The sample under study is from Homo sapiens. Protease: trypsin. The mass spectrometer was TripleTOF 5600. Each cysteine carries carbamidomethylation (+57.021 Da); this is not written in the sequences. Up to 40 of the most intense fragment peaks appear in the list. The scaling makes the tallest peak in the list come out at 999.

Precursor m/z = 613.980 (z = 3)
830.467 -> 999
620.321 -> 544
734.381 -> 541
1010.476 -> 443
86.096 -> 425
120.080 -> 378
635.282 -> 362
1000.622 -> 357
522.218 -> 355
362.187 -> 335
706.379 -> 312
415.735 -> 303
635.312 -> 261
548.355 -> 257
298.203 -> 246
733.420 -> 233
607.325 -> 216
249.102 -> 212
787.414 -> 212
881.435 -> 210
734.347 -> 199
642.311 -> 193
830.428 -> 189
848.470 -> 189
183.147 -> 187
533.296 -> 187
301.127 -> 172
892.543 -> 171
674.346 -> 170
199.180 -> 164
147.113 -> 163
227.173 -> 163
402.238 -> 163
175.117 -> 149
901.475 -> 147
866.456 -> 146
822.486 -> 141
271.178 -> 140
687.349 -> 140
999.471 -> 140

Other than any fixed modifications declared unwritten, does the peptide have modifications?
Yes, the following: cyclisation to pyroglutamate on the N-terminus.

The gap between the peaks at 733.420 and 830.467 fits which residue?
Observed difference: 97.047. Matching residue: proline (P). Residue mass: 97.053.

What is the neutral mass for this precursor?
From (m/z − 1.00728) × 3 we get 1838.918 Da.

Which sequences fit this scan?
1. (pyro)-QHLCLVFEPLSMNLR 99%

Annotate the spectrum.
imm L/I	86.096
imm F	120.080
y1	175.117
b2	249.102
y2-NH3	271.178
b3	362.187
y3	402.238
y7(2+)	415.735
b4	522.218
y4	533.296
y5	620.321
b5	635.312
a6	706.379
y6	733.420
b6	734.381
y13-H2O(2+)	787.414
y7	830.467
b7	881.435
b8	1010.476

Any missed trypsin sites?
No.

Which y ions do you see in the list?
y1, y3, y4, y5, y6 and y7.